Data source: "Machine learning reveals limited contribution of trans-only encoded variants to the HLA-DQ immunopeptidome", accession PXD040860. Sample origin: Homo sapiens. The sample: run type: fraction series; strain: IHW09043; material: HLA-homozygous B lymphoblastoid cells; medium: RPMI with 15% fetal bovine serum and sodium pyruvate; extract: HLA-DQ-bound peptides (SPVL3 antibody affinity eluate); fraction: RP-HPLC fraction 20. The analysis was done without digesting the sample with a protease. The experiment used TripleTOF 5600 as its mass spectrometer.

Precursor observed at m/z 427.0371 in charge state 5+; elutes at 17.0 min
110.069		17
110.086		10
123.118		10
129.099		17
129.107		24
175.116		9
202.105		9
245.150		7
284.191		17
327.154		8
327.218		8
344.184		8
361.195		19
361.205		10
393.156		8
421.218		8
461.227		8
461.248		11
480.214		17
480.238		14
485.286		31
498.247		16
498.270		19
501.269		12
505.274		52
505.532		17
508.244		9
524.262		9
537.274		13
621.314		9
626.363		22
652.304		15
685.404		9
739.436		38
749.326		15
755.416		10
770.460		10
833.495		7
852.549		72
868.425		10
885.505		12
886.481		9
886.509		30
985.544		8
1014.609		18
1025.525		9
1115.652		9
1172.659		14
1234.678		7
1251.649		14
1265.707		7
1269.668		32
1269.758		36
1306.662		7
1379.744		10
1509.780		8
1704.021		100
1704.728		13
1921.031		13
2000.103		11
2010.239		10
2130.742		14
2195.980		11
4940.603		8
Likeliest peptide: LPDGTHLQPGTKFIKHWR
Probability correct: 0.99
Monoisotopic mass: 2130.1487 Da; Backbone bonds with an ion: 9 of 17; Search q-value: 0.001; Protein: Next to BRCA1 gene 1 protein (NBR1, Q14596); Observed mass: 2130.149 Da; Order taken from the database: L1-P2, D3-P9, K15-H16
Marked peaks:
immonium H	110.07
y1	175.12
y2	361.20
y4	626.36
y5	739.44
y6	886.51
y7	1014.61
y8	1115.65
y9	1172.66
y11-H2O	1379.74
y16	1921.03